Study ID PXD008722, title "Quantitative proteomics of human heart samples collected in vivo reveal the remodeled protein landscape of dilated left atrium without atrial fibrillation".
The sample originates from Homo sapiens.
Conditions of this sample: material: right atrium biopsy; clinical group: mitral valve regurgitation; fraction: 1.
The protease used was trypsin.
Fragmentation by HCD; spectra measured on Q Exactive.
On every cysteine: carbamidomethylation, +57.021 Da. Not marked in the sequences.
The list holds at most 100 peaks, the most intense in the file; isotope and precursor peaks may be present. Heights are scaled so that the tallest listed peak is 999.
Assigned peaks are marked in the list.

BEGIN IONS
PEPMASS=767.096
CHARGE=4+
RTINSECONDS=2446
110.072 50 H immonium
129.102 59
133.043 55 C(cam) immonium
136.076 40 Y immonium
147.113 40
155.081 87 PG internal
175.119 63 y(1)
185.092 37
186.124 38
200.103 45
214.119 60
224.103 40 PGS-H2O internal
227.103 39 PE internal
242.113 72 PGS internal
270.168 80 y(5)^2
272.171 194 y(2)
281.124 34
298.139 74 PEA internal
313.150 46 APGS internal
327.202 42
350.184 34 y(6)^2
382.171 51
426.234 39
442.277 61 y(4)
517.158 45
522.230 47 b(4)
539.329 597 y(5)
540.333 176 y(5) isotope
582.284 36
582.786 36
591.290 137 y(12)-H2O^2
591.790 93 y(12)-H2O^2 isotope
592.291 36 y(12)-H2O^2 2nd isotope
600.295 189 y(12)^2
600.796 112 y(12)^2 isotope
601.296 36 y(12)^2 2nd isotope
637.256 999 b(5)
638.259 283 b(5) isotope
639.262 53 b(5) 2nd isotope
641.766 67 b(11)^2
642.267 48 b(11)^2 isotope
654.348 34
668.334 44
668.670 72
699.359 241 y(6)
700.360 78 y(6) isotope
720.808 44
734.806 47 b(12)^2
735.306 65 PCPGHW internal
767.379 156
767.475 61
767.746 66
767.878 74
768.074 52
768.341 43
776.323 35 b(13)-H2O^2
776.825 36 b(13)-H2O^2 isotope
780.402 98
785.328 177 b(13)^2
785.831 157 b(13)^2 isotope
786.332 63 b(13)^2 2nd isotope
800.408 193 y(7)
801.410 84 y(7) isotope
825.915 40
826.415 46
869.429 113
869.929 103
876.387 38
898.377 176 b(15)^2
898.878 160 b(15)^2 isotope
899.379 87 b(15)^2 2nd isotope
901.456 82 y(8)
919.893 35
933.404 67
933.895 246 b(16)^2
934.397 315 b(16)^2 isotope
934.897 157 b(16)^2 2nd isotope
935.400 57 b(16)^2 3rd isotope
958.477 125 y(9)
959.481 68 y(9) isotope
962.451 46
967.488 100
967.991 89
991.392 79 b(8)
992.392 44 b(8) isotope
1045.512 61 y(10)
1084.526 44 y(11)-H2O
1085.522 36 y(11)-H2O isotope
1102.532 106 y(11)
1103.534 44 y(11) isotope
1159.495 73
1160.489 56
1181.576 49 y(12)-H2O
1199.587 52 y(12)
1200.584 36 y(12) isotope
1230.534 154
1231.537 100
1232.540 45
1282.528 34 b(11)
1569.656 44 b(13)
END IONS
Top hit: DRSYDPPCPGHWTPEAPGSGTTCPGLPR (high)
Mods: only the fixed ones
Molecular formula: C131H193N39O43S2
Measured neutral mass: 3064.355 Da